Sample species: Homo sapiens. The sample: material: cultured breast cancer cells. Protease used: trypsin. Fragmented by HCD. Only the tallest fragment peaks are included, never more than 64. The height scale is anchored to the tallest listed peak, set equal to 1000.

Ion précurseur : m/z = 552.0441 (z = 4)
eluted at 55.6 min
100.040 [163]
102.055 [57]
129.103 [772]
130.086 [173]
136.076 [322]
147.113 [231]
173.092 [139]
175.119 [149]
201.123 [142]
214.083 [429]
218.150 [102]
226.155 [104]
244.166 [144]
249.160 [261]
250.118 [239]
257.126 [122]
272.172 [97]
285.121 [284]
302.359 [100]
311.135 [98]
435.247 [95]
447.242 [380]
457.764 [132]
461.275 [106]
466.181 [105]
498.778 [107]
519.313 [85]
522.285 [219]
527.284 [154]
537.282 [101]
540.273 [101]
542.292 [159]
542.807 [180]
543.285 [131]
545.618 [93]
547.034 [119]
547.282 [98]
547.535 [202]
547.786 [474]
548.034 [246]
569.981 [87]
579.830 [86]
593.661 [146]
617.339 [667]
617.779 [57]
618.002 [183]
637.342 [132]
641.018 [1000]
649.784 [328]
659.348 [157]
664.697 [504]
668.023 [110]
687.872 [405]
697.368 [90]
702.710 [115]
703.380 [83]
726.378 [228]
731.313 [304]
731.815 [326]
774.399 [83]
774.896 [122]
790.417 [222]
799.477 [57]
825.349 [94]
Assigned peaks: 147.113: y1, 218.150: y2, 461.275: y8++, 726.378: y13++, 790.417: y14++, 527.284: y14+++, 569.981: y15+++, 593.661: y16+++, 617.339: y17+++, 641.018: y18+++, 664.697: y19+++, 498.778: y19++++, 702.710: y20+++, 100.040: b1, 214.083: b2, 285.121: b3, 129.103: y1-H2O, 130.086: y1-NH3, 201.123: y2-NH3, 257.126: a3, 547.786: precursor-NH3++++, 102.055: immonium E, 548.034: precursor-NH3++++ 13C
Best hit: (ac)-GNAAAAKKGSEQESVKEFLAK
Reliability: 99%
Could also be: none
Mods: acetylation on the N-terminus; Mass error: +1.6 ppm; Bonds covered: 11 of 20; Protein's organism: Homo sapiens; Observed mass: 2204.147 Da